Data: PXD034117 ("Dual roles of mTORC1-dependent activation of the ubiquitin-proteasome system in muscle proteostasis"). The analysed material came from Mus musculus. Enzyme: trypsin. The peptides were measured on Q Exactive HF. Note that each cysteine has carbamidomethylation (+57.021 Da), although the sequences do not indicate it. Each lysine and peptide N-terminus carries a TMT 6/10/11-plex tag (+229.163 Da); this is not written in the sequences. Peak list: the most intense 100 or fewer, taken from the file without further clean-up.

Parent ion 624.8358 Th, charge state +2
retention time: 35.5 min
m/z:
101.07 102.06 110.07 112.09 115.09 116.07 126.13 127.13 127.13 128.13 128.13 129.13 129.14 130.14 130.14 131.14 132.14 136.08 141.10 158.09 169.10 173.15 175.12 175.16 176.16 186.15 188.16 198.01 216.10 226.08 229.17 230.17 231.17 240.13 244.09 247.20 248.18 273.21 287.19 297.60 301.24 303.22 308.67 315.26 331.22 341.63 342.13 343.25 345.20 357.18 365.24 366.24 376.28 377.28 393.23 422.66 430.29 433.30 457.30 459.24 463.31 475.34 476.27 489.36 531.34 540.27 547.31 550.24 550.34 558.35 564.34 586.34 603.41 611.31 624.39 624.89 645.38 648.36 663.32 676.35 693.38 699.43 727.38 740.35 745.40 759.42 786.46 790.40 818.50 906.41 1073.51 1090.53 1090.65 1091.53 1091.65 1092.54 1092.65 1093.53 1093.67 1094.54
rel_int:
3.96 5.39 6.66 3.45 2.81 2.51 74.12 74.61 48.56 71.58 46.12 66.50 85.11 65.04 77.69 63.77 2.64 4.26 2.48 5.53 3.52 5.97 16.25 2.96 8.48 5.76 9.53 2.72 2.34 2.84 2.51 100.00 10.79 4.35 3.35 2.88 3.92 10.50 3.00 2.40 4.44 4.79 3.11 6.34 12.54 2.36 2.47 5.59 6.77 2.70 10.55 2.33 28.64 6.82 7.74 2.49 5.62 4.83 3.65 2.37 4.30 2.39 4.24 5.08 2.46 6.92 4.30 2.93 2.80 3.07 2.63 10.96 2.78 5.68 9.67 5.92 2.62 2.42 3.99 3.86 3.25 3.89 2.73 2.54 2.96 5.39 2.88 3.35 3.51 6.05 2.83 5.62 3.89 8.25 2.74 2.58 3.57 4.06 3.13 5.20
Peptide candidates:
- INEISCGAR: probable
PTMs: only the fixed ones
Elemental formula: C48[13C]4H90N15[15N]O17S
Calculated mass: 1247.6495 Da
Protein match: Very low-density lipoprotein receptor (Vldlr, P98156)
Protein positions: 115-123
Identified fragments:
tag ion 230.17
reporter ion 129.14
reporter ion 130.14
reporter ion 127.13
reporter ion 126.13
reporter ion 128.13
reporter ion 129.13
reporter ion 130.14
reporter ion 131.14
reporter ion 127.13
reporter ion 128.13
y1 175.12
b3 586.34
tag ion isotope 231.17
a1 315.26
y8 906.41
b1 343.25
y1-NH3 158.09
imm(E) 102.06
y6 663.32
b4 699.43
b2 457.30
imm(R-NH3) 112.09
a3 558.35
y5 550.24
b5 786.46
reporter ion isotope 132.14
Likely interfering peptide: TVTNNLK, 2+, precursor 624.39. Ions: y1 376.28, b2 430.29, y2 489.36, b3 531.34, y3 603.41, b4 645.38, b5 759.42, y5 818.50